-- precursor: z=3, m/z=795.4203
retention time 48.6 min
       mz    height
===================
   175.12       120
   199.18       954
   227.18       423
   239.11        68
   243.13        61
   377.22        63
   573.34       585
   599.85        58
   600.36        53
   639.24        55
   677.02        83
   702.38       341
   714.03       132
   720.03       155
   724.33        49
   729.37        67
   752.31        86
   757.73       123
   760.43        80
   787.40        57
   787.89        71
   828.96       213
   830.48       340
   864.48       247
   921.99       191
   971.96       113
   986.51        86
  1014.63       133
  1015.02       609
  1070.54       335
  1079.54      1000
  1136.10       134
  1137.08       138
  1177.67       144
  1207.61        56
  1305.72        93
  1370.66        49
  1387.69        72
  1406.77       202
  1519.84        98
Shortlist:
- LLEGEDAHLTQYK[+56.0262]KEPVTTR: fairly high, 90%
PTMs: propionylation on K13; Elemental formula: C105H170N28O35; Calculated monoisotopic mass: 2383.2383 Da; Error: +0.3 ppm; Observed mass: 2383.239 Da
Fragment assignments:
y1: 175.12
a2: 199.18
b2: 227.18
internal-LE: 243.13
y3: 377.22
y5: 573.34
y17^3: 677.02
y6: 702.38
y18^3: 720.03
y19^3: 757.73
y12^2: 760.43
y13^2: 828.96
y7: 830.48
y14^2: 864.48
y15^2: 921.99
y16^2: 986.51
y17^2: 1015.02
y18-H2O^2: 1070.54
b10: 1079.54
y19^2: 1136.10
y9: 1177.67
b11: 1207.61
y10: 1305.72
b12: 1370.66
y11: 1406.77
y12: 1519.84

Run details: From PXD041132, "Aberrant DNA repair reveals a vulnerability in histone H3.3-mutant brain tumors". The origin of the sample is Homo sapiens. The sample: strain: U2OS; material: cells (histone gel bands from total extract). Peptides were produced with trypsin as the protease. MS instrument: Q Exactive HF | fragmentation: HCD.